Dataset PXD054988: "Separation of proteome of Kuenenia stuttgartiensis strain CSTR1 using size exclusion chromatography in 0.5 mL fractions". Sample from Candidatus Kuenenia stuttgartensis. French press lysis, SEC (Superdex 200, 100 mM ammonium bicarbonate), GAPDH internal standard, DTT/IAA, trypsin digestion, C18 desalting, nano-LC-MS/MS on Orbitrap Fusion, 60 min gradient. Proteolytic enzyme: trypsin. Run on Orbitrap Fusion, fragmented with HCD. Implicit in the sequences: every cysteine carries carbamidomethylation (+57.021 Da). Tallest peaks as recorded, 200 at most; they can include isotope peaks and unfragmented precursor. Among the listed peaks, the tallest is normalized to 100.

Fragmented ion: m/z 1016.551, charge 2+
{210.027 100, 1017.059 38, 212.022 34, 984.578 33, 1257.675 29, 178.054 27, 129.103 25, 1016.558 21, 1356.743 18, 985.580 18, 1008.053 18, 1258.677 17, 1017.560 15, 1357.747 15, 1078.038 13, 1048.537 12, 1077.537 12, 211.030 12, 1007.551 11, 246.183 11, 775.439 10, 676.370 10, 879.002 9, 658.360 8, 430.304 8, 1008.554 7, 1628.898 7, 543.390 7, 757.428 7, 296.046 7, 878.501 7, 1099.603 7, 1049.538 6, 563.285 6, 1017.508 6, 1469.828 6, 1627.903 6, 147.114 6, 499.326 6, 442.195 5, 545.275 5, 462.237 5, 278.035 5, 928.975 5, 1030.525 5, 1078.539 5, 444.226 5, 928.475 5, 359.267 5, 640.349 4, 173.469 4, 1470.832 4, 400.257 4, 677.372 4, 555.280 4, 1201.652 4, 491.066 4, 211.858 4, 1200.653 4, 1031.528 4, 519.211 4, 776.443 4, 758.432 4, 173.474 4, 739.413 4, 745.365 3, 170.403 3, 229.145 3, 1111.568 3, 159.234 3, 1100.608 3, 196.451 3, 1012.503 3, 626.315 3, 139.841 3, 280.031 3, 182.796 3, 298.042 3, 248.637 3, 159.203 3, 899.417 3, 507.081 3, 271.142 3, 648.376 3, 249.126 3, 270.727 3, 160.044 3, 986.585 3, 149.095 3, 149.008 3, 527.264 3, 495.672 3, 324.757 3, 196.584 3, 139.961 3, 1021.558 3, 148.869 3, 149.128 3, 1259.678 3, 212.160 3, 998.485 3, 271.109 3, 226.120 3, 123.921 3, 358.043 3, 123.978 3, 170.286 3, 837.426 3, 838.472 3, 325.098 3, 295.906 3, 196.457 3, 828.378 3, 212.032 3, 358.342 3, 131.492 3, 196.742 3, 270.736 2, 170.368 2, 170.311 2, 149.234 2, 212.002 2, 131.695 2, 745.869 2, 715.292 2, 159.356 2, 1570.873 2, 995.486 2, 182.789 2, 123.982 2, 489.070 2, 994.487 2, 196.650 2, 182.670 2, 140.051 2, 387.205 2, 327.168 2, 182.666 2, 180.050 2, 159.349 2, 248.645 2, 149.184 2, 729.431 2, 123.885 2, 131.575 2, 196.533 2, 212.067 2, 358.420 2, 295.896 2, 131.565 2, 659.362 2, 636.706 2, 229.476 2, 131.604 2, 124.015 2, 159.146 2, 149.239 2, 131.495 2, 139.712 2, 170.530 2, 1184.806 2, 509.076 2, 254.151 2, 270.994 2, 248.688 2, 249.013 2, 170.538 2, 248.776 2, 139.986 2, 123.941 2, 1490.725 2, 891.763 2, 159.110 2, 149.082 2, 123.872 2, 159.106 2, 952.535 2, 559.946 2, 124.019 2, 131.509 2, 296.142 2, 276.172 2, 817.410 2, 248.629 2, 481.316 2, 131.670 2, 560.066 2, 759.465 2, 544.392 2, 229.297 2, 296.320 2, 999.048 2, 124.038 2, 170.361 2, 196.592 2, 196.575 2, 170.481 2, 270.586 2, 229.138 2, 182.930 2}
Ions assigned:
- y1 +K, 147.11
- y2 +V, 246.18
- y3 +I, 359.27
- y4 +A, 430.30
- y5 +I, 543.39
- y7 +TD, 759.47
- y9 +PQ, 984.58
- y10 +D, 1099.60
- y11 +T, 1200.65
- y12 +G, 1257.68
- y13 +V, 1356.74
- y14 +I, 1469.83
- y15 +T, 1570.87
- y16 +G, 1627.90
- y17++ +K, 878.50
- b4, 462.24
- b5 +T, 563.29
- b6 +I, 676.37
- b7 +V, 775.44
- b10 +GTD, 1048.54
- b14++, 745.37
- b16++ +IA, 837.43
- y1-H2O, 129.10
- b3-H2O, 387.21
- b4-H2O, 444.23
- b5-H2O, 545.28
- b6-H2O, 658.36
- b7-H2O, 757.43
- b10-H2O, 1030.53
- a2, 249.13
- a6, 648.38
- parent-H2O++, 1007.55
- parent-NH3++, 1008.05
- parent++, 1016.56
- internal PQT, 327.17
- internal KGTI, 400.26
- internal TDPQ, 442.20
- internal PQTDI, 555.28
- internal PQTDIA, 626.32
- y5 iso1, 544.39
- b6-H2O iso1, 659.36
- b6 iso1, 677.37
- b14++ iso1, 745.87
- b7-H2O iso1, 758.43
- b7 iso1, 776.44
- y17++ iso1, 879.00
- y9 iso1, 985.58
- y9 iso2, 986.59
- parent-NH3++ iso1, 1008.55
- parent++ iso1, 1017.06
- parent++ iso2, 1017.56
- b10-H2O iso1, 1031.53
- b10 iso1, 1049.54
- y10 iso1, 1100.61
- y11 iso1, 1201.65
- y12 iso1, 1258.68
- y12 iso2, 1259.68
- y13 iso1, 1357.75
- y14 iso1, 1470.83
- y16 iso1, 1628.90
Sequences that fit:
#1 EFKGTIVGTDPQTDIAIVK [99%]
Mods: none | Calculated monoisotopic mass: 2031.0888 Da | Cleavages seen: 15 of 18 | Species: Kuenenia stuttgartiensis